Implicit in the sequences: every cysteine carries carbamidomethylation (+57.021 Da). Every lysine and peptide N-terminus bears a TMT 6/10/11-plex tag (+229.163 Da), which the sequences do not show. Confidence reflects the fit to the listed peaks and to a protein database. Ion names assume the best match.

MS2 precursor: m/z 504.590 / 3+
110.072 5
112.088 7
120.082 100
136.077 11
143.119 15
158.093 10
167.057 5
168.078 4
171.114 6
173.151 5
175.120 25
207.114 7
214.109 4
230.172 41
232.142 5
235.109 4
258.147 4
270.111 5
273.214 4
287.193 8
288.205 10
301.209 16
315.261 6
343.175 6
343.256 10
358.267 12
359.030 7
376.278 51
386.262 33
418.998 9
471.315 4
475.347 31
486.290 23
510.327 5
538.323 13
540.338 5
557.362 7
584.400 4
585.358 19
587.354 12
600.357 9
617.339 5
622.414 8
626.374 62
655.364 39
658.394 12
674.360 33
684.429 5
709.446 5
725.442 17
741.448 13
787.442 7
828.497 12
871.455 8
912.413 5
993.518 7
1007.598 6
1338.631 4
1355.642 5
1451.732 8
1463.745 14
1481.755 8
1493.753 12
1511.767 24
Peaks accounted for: 112.088: Imm-R-NH3; 158.093: y1-NH3; 175.120: y1; 230.172: tag ion; 232.142: y2; 315.261: a1; 343.175: y3-H2O; 343.256: b1; 471.315: b3; 600.357: b4; 912.413: y8; 993.518: b7; 1511.767: precursor
Candidate: LAGELLEASEGR and a calcium ion in place of two protons (+37.947 Da), position not fixed by the fragments, uncertain, 40% / anything else, uncertain, 60%
Observed mass: 1510.748 Da

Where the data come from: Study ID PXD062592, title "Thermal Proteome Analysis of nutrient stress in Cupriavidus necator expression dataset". The sample analysed here came from Cupriavidus necator H16. The sample: strain: H16; material: cells. Digestion protease: trypsin. Recorded on Q Exactive. Peaks come from MaxQuant's processed lists, in which most multiply charged fragments are given as 1+.